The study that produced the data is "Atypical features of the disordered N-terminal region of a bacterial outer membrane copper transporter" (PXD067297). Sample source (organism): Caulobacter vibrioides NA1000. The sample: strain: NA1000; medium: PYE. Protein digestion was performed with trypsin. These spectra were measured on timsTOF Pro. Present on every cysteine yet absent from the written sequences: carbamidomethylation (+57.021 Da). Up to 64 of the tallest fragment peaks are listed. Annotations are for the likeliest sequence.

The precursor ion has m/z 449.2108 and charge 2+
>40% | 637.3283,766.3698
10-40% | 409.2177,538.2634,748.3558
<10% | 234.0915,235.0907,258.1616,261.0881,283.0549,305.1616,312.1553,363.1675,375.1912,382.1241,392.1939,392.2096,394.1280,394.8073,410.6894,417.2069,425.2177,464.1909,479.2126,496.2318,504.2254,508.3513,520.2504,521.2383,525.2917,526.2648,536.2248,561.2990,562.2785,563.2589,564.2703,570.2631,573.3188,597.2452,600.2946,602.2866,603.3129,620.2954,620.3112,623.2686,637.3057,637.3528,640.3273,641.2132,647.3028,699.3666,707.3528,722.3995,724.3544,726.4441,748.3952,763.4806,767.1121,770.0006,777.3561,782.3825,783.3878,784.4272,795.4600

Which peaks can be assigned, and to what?
b2 261.0881, y2-NH3 305.1616, y3-NH3 392.1939, y3 409.2177, y4-H2O 520.2504, y4-NH3 521.2383, y4 538.2634, y5 637.3283, y6-H2O 748.3558, y6 766.3698

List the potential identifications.
#1 MEVESFR - 0.99

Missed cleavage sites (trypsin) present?
Zero.

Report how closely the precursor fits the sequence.
Error +0.9 ppm vs. calculated m/z 449.2104.

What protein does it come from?
Cytochrome bd-type quinol oxidase, subunit 1 cydA (cydA, A0A0H3C6B6), residues 167 to 173.